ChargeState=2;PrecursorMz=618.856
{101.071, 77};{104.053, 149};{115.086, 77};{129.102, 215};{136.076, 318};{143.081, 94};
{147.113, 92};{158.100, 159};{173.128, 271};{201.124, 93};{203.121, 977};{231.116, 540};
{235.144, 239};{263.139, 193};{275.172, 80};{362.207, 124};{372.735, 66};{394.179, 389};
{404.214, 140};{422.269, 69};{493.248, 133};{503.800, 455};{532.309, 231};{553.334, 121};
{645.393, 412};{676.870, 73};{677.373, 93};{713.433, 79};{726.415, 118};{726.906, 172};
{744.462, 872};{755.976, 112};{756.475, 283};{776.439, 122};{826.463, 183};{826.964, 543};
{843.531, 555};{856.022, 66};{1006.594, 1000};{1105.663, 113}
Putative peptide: MVYVVLKEGAK [99%]
PTMs: none
Molecular formula: C57H97N13O15S
Calculated monoisotopic mass: 1235.6948 Da
Matched intensity: 75%
Backbone bonds with an ion: 9 of 10
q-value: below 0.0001
Precursor neutral mass: 1235.697 Da
Residues whose order the peaks leave open: G9-A10
Marked peaks:
1006.594: y9
203.121: a2
744.462: y7
843.531: y8
231.116: b2
503.800: y9++
645.393: y6
394.179: b3
136.076: imm(Y)
235.144: VY-CO internal
532.309: y5
129.102: y1-H2O
263.139: VY internal
104.053: imm(M)
404.214: y4
493.248: b4
362.207: VYV internal
553.334: y10++
1105.663: y10
201.124: y2-NH3
147.113: y1
275.172: y3
422.269: y8++
372.735: y7++

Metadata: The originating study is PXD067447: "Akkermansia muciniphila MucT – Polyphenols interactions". The biological material was derived from Akkermansia muciniphila ATCC BAA-835. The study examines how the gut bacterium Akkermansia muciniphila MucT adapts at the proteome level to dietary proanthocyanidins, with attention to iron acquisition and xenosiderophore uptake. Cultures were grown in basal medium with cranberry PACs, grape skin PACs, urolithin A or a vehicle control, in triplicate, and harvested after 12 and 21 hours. Sample conditions: strain: MucT (ATCC BAA-835); material: cells; medium: basal medium; treatment: vehicle control; time: 12 h. enzyme=trypsin. Mass spectrometer: Orbitrap Exploris 480. Fragmentation method: HCD.